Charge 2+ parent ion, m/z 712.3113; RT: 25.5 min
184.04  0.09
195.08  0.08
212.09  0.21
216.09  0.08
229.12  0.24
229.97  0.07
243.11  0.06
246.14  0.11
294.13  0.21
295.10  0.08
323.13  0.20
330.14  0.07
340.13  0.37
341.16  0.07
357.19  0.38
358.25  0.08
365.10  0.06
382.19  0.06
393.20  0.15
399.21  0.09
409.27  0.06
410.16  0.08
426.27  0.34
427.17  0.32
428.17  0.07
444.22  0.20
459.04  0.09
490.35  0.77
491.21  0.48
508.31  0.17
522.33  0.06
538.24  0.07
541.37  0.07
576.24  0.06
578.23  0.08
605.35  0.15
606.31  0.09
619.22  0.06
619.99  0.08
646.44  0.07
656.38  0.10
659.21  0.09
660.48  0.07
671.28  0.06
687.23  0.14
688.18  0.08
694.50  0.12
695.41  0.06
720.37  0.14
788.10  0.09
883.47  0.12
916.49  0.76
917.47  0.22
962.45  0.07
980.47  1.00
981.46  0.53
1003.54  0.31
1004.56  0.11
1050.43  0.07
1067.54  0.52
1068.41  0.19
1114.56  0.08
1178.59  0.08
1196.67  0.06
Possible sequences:
* NNQSPYDDPVM(+15.99)K (prob. 99%)
Calculated mass: 1422.6085 Da
Error: -0.3 ppm
Bond coverage: 9 of 11
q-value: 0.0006
Observed mass: 1422.608 Da
Stretches of unproven order: M11-K12
Assignments:
  212.09 b2-NH3
  229.12 b2
  294.13 y2
  340.13 b3-NH3
  357.19 b3
  358.25 b3 M+1
  393.20 y3
  426.27 b4-H2O
  444.22 b4
  490.35 y4
  541.37 b5
  605.35 y5
  646.44 y11-H2O²⁺
  687.23 b6-NH3
  688.18 b6-NH3 M+1
  720.37 y6
  883.47 y7
  962.45 y8-H2O
  980.47 y8
  981.46 y8 M+1
  1050.43 y9-NH3
  1067.54 y9
  1068.41 y9 M+1
  1178.59 y10-NH3

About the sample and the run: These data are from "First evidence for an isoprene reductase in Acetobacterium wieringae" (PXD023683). Experimental condition: organism: enrichment culture (Acetobacterium wieringae and Comamonas sp.); material: cells; medium: H2/bicarbonate minimal medium; treatment: isoprene; time: 10 days. The digestion used trypsin. MS2 spectra: HCD, acquired on Orbitrap Fusion Lumos. Expect fragment mass errors of up to 0.5 m/z.